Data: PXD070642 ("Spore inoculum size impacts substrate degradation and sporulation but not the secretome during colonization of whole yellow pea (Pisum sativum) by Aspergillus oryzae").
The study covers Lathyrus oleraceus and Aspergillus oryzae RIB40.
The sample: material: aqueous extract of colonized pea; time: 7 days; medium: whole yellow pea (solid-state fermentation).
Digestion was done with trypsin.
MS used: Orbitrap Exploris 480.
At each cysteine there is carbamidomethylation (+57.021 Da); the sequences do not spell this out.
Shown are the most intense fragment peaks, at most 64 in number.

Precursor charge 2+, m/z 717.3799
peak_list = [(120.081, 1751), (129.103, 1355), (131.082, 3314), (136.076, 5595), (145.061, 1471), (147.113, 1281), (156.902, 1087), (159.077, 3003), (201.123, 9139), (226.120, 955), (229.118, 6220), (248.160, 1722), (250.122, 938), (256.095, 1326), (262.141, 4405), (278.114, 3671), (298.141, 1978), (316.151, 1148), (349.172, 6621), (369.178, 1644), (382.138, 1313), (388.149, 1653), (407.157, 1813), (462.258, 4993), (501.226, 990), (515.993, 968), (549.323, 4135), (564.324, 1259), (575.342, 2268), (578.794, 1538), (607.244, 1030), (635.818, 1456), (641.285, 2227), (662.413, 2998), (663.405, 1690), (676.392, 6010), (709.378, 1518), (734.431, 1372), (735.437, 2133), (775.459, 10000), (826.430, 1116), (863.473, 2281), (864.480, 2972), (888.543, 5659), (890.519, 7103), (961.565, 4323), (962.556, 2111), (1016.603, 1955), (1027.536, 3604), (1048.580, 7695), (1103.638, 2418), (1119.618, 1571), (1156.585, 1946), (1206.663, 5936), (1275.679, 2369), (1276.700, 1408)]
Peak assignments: 129.103 -> y(1)-H2O+ | 131.082 -> a(2)+ | 147.113 -> y(1)+ | 159.077 -> b(2)+ | 256.095 -> b(3)-H2O+ | 262.141 -> y(2)+ | 298.141 -> int. LSN(deam)-H2O | 316.151 -> int. LSN(deam) | 349.172 -> y(3)+ | 388.149 -> int. DGSQ | 462.258 -> y(4)+ | 575.342 -> y(5)+ | 641.285 -> b(7)-H2O+ | 676.392 -> y(6)+ | 775.459 -> y(7)+ | 888.543 -> y(8)+ | 1016.603 -> y(9)+ | 1103.638 -> y(10)+ | 1275.679 -> y(12)+
Matches:
1. GTDGSQIVTILSN(deam)K, 99%
Modified residues: deamidation on N13 | Chemical formula: C60H104N16O24 | Calculated monoisotopic mass: 1432.7409 Da | Precursor mass error: +3.0 ppm | Share of listed intensity explained: 39% | Bond coverage: 11 of 13 | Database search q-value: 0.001 | Residues the ladder does not order: G1-T2, D3-G4